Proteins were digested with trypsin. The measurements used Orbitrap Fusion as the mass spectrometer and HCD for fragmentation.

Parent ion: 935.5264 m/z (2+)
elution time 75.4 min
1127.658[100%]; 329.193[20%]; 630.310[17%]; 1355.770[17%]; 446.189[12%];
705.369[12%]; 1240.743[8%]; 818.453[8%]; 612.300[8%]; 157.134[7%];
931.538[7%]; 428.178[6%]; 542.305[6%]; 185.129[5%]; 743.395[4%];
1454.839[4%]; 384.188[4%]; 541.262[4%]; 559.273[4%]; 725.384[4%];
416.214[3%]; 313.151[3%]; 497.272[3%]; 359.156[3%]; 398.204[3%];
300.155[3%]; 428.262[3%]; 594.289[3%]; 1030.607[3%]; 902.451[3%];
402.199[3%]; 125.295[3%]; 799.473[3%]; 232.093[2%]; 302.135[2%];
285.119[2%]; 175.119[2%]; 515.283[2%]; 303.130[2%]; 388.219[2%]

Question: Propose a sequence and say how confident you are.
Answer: AISGSVDIPVLLYNVPGR
Confidence: high

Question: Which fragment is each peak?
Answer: 157.134 -> a2, 175.119 -> y1, 185.129 -> b2, 232.093 -> SGS internal, 302.135 -> SVD internal, 329.193 -> y3, 359.156 -> GSVD internal, 388.219 -> a5, 398.204 -> b5-18, 416.214 -> b5, 428.262 -> y4, 497.272 -> b6-18, 515.283 -> b6, 542.305 -> y5, 612.300 -> b7-18, 630.310 -> b7, 705.369 -> y6, 725.384 -> b8-18, 743.395 -> b8, 818.453 -> y7, 931.538 -> y8, 1030.607 -> y9, 1127.658 -> y10, 1240.743 -> y11, 1355.770 -> y12, 1454.839 -> y13

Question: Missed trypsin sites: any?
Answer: No, none.

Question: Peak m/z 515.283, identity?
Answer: The ion observed at m/z 515.283 is b6. It represents the first 6 residues (AISGSV), charge 1+.

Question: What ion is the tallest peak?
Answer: The annotation at m/z 1127.658 is y10, which stands for the last 10 residues (PVLLYNVPGR), charge 1+.